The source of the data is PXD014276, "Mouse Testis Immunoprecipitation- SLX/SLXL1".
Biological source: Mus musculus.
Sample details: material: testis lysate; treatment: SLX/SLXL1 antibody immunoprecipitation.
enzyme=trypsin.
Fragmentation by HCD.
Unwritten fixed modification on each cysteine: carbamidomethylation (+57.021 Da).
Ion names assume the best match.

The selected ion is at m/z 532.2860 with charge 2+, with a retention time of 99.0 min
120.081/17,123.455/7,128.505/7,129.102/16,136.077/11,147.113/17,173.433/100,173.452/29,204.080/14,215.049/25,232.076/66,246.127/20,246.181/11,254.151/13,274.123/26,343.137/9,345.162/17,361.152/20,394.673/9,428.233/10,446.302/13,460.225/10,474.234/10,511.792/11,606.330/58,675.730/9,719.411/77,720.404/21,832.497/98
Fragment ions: y1 = 147.113 | y2 = 246.181 | y4 = 446.302 | y5 = 606.330 | y6 = 719.411 | y7 = 832.497 | b2 = 232.076 | b3 = 345.162 | y1-H2O = 129.102 | a2 = 204.080 | internal CL-CO = 246.127 | internal CL = 274.123 | internal CSLV = 460.225
Peptide call: ACLLCSLVK
Confidence: almost certain, 99%
Modifications: only the fixed ones
Formula: C45H82N12O13S2
Mass error: +0.8 ppm
Share of listed intensity explained: 59%
Backbone bonds with an ion: 6 of 8
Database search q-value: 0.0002
Measured neutral mass: 1062.557 Da
Residues the ladder does not order: A1-C2, S6-L7